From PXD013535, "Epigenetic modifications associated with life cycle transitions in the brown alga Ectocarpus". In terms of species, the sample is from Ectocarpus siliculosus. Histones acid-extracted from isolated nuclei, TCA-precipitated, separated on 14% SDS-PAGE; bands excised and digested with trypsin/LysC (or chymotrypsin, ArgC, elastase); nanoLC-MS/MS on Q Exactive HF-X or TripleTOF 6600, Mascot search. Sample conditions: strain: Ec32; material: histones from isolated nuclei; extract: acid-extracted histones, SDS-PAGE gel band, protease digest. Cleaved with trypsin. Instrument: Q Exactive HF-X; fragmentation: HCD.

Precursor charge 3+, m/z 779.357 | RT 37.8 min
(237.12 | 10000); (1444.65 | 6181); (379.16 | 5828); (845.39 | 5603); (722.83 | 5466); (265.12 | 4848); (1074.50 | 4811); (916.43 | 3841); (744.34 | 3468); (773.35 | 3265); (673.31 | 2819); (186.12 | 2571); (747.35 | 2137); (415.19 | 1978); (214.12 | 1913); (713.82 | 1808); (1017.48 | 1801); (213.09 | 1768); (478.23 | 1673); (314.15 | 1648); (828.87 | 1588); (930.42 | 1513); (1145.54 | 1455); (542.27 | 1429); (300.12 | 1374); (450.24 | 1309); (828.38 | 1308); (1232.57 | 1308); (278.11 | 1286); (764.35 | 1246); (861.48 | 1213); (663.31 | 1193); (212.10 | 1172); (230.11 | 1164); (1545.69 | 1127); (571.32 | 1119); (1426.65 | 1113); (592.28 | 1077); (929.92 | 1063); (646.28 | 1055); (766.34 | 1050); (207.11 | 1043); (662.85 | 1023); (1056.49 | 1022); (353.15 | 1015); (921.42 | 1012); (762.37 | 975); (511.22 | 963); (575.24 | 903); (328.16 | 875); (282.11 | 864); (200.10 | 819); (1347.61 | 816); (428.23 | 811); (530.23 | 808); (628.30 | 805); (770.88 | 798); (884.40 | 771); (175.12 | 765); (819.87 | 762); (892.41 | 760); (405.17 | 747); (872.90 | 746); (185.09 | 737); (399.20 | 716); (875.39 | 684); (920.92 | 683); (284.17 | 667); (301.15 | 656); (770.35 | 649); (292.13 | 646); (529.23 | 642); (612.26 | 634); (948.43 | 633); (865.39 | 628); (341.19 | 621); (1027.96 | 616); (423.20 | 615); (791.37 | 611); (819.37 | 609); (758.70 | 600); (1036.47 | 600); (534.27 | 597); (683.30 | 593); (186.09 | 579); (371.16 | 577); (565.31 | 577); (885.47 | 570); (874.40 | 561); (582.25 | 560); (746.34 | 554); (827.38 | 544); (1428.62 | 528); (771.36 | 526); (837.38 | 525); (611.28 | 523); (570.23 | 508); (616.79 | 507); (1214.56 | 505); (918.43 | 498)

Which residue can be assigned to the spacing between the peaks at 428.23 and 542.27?
For a gap of 114.04, the match is asparagine (N), with residue mass 114.04.

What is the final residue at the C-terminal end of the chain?
Lysine, i.e. K.

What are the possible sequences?
1. TYNVNAQTPDSAGTATAMNSGHK: 99%

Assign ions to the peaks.
284.17 (y(2)), 341.19 (y(3)), 428.23 (y(4)), 542.27 (y(5)), 673.31 (y(6)), 744.34 (y(7)), 845.39 (y(8)), 423.20 (y(8) 2+), 916.43 (y(9)), 1017.48 (y(10)), 1074.50 (y(11)), 1145.54 (y(12)), 1232.57 (y(13)), 616.79 (y(13) 2+), 1444.65 (y(15)), 722.83 (y(15) 2+), 1545.69 (y(16)), 773.35 (y(16) 2+), 837.38 (y(17) 2+), 872.90 (y(18) 2+), 929.92 (y(19) 2+), 1036.47 (y(21) 2+), 265.12 (b(2)), 379.16 (b(3)), 478.23 (b(4)), 592.28 (b(5)), 663.31 (b(6)), 791.37 (b(7)), 892.41 (b(8)), 827.38 (y(8)-H2O), 1056.49 (y(11)-H2O), 1214.56 (y(13)-H2O), 1426.65 (y(15)-H2O), 713.82 (y(15)-H2O 2+), 764.35 (y(16)-H2O 2+), 828.87 (y(17)-NH3 2+), 920.92 (y(19)-H2O 2+), 921.42 (y(19)-NH3 2+), 1027.96 (y(21)-NH3 2+), 575.24 (b(5)-NH3), 646.28 (b(6)-NH3), 874.40 (b(8)-H2O), 875.39 (b(8)-NH3), 237.12 (a(2)), 450.24 (a(4)), 185.09 (int(PD-CO)), 186.09 (int(NA)), 186.12 (int(NV-CO)), 200.10 (int(AQ)), 212.10 (int(QT-H2O)), 213.09 (int(PD)), 214.12 (int(NV)), 230.11 (int(QT)), 278.11 (int(YN)), 282.11 (int(PDS-H2O)), 300.12 (int(PDS)), 301.15 (int(AQT)), 314.15 (int(NAQ)), 328.16 (int(NVN)), 371.16 (int(PDSA)), 415.19 (int(NAQT)), 529.23 (int(PDSAGT)), 930.42 (y(19) 2+ 13C)

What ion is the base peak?
The peak at m/z 237.12 is the ion a(2), which here means the first 2 residues (TY), charge 1+, minus CO.

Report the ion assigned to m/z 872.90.
m/z 872.90 is identified as y(18) 2+, representing the last 18 residues (AQTPDSAGTATAMNSGHK), charge 2+.